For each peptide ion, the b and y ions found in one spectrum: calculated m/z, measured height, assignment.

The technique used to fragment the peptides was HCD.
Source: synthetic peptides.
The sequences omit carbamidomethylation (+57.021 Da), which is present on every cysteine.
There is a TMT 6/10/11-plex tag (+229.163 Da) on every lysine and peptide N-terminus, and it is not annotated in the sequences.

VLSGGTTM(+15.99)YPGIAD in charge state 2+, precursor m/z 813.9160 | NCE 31
205.082[50] [y2+]
329.239[90] [b1+]
442.323[130] [b2+]
472.240[999] [y5+]
529.355[80] [b3+]
586.376[40] [b4+]
635.304[130] [y6+]
643.398[70] [b5+]
744.445[190] [b6+]
845.493[280] [b7+]
992.528[809] [b8+]
1155.592[749] [b9+]
1309.666[80] [b11+]

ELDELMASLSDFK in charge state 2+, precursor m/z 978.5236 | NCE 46
359.213[679] [b1+]
376.276[210] [y1+]
472.297[180] [b2+]
523.344[340] [y2+]
587.324[999] [b3+]
638.371[40] [y3+]
716.366[649] [b4+]
725.403[50] [y4+]
829.450[280] [b5+]
838.487[20] [y5+]
925.519[20] [y6+]
960.491[100] [b6+]
996.556[20] [y7+]
1031.528[40] [b7+]
1118.560[20] [b8+]

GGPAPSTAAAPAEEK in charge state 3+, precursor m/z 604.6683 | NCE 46
287.192[30] [b1+]
344.213[100] [b2+]
376.276[290] [y1+]
401.729[30] [y5++]
441.266[40] [b3+]
505.318[120] [y2+]
512.303[999] [b4+]
634.361[120] [y3+]
696.388[60] [b6+]
705.398[140] [y4+]
797.435[50] [b7+]
802.451[170] [y5+]
868.473[50] [b8+]
939.510[30] [b9+]